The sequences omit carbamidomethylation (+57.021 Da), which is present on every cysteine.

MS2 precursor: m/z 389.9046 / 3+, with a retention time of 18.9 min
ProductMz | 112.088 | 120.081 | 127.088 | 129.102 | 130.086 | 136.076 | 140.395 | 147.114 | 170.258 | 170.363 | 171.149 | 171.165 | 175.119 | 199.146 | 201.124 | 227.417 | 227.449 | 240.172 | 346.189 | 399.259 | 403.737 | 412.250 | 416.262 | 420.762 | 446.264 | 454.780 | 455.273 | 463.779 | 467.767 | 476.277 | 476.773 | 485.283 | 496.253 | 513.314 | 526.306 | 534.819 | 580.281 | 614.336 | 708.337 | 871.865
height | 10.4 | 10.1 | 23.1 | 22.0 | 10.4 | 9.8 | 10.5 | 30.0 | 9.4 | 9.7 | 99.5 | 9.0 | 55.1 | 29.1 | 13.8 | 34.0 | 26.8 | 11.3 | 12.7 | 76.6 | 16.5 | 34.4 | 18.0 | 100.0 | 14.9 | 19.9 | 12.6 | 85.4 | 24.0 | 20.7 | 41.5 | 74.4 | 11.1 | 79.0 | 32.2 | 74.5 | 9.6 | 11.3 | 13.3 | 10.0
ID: VVEPK(+43.01)RAVAR (likely)
Peak identities:
* 420.762 = y(7)(2+)
* 171.149 = a(2)
* 534.819 = y(9)(2+)
* 485.283 = y(8)(2+)
* 175.119 = y(1)
* 476.773 = y(8)-NH3(2+)
* 526.306 = y(9)-NH3(2+)
* 199.146 = b(2)
* 476.277 = y(8)-H2O(2+)
* 416.262 = y(4)
* 112.088 = imm(R-NH3)

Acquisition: In terms of species, the sample is from Homo sapiens. The study identifies proteins associated with polyG intranuclear inclusions, relevant to neuronal intranuclear inclusion disease. HEK293T cells expressing nuclear-localized polyG–EGFP were lysed and the inclusions were purified by differential centrifugation and high-salt and sarcosyl washes, then analysed by proteomics. Sample conditions: strain: HEK293T; material: cells; genotype: nuclear polyG-EGFP overexpression; treatment: transfection with polyG-EGFP plasmid; time: 48 hours post transfection; extract: purified sarcosyl-insoluble inclusion fraction. Proteins were digested with trypsin. The measurements used timsTOF Pro as the mass spectrometer and HCD for fragmentation.